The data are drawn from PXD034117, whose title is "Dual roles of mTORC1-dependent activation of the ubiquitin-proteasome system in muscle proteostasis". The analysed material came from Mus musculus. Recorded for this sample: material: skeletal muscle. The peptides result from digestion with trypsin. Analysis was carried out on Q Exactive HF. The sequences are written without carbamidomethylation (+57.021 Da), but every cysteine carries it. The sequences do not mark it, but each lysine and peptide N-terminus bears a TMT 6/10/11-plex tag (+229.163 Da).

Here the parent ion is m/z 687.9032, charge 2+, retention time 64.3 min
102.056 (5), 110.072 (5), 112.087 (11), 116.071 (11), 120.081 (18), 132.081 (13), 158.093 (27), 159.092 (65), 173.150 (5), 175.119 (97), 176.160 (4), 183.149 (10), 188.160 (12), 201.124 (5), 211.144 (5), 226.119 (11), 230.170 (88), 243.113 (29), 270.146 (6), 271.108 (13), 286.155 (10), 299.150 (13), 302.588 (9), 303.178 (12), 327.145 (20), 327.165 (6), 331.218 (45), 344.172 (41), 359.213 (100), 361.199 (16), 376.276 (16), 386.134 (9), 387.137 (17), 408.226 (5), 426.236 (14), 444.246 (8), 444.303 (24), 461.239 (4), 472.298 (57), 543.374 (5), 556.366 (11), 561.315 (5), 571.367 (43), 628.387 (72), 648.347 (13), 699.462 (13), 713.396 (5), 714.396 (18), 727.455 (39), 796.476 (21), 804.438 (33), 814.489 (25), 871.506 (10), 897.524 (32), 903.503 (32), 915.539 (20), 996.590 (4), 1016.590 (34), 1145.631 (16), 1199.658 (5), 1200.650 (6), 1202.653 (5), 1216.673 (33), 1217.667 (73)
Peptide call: EIVGVSTVWR (secure)
Elemental formula: C60[13C]4H104N15[15N]O17 | Precursor error: +3.5 ppm | Intensity explained: 68% | Bond coverage: 9 of 9 | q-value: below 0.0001 | Source protein: Acyl-coenzyme A thioesterase 9, mitochondrial (Acot9, Q9R0X4) | Organism: Mus musculus
Ion assignments: 359.213 is b1, 175.119 is y1, 230.170 is intact tag, 628.387 is b4, 159.092 is Imm-W, 472.298 is b2, 331.218 is a1, 571.367 is b3, 344.172 is y2-NH3, 727.455 is b5, 1016.590 is y9, 804.438 is y7, 897.524 is b7-H2O, 903.503 is y8, 158.093 is y1-NH3, 814.489 is b6, 444.303 is a2, 796.476 is b6-H2O, 915.539 is b7, 361.199 is y2, 699.462 is a5, 648.347 is y5, 112.087 is Imm-R-NH3, 286.155 is internal VW, 561.315 is y4, 102.056 is Imm-E, 543.374 is a3, 201.124 is internal TV, 996.590 is b8-H2O